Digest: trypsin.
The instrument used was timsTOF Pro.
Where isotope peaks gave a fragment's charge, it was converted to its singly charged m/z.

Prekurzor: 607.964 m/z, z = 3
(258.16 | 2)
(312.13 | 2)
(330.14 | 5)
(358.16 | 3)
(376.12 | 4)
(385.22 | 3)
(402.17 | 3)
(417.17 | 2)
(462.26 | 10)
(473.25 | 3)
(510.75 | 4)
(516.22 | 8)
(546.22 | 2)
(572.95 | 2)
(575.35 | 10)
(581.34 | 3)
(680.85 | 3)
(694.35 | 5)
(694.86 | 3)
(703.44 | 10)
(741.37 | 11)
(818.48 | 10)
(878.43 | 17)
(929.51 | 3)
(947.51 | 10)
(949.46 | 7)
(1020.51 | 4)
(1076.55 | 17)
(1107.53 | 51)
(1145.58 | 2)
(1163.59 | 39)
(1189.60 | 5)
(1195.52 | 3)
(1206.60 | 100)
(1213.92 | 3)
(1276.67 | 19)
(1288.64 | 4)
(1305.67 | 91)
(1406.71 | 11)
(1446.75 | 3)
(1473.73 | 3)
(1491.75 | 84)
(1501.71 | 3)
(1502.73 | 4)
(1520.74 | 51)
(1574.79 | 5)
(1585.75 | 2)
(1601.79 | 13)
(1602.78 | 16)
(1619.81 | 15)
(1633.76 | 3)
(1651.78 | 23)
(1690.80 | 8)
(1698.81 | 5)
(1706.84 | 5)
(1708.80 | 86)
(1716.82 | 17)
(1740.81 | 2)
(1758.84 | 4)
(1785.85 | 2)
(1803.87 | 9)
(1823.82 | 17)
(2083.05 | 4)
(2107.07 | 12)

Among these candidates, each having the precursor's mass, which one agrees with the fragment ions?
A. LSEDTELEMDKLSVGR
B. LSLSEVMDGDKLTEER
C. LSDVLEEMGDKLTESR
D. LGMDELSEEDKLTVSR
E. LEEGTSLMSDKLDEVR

LGMDELSEEDKLTVSR (D). Matched b and y ions: 2 for A, 2 for B, 1 for C, 12 for D and 1 for E.

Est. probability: 0.99
Peak identities:
| m/z | ion |
|---|---|
| 358.16 | int. DEL |
| 376.12 | int. MDE |
| 462.26 | y4 |
| 546.22 | b5 |
| 575.35 | y5 |
| 694.35 | y12-H2O++ |
| 703.44 | y6 |
| 818.48 | y7 |
| 929.51 | y8-H2O |
| 947.51 | y8 |
| 1076.55 | y9 |
| 1145.58 | y10-H2O |
| 1163.59 | y10 |
| 1276.67 | y11 |
| 1502.73 | y13-H2O |
| 1520.74 | y13 |
| 1633.76 | y14-H2O |
| 1651.78 | y14 |
| 1690.80 | y15-H2O |
| 1708.80 | y15 |